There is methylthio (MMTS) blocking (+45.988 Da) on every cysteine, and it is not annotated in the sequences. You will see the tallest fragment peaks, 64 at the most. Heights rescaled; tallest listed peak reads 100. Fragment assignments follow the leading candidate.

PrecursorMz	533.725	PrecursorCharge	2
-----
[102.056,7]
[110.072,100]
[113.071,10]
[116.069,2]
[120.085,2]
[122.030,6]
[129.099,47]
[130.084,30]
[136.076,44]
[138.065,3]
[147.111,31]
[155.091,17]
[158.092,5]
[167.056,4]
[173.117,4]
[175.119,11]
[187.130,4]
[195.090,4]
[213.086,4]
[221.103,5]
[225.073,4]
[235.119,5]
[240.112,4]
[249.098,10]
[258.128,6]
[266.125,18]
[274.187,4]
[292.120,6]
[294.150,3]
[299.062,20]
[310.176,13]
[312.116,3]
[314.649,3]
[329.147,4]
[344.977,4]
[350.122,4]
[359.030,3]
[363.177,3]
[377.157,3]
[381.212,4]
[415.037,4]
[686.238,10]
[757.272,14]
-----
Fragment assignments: y(1) +K at 147.111, y(2) +Y at 310.176, y(3) +A at 381.212, b(2) +HQ at 266.125, b(6) at 686.238, b(7) +A at 757.272, y(1)-NH3 at 130.084, b(2)-NH3 at 249.098, b(3)-H2O at 377.157, internal QEA at 329.147, E immonium at 102.056, H immonium at 110.072, Y immonium at 136.076
Leading candidate: HQEACAAYK
ID confidence: 0.95
Calculated mass: 1065.4372 Da
Share of listed intensity explained: 58%
Cleavages seen: 4 of 8
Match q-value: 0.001
Observed mass: 1065.435 Da
Stretches of unproven order: H1-Q2, E3-A6

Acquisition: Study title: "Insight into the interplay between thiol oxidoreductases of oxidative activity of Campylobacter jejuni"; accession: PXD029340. Biological source: Campylobacter jejuni subsp. jejuni 81116. Recorded for this sample: strain: 81116; genome: CP000814; material: cells; extract: periplasmic proteins (osmotic shock, TCA precipitation); medium: BHI with 5% fetal bovine serum; time: 16-18 h; setting: microaerobic, 37 °C. Enzyme: trypsin. The experiment used Q Exactive as its mass spectrometer.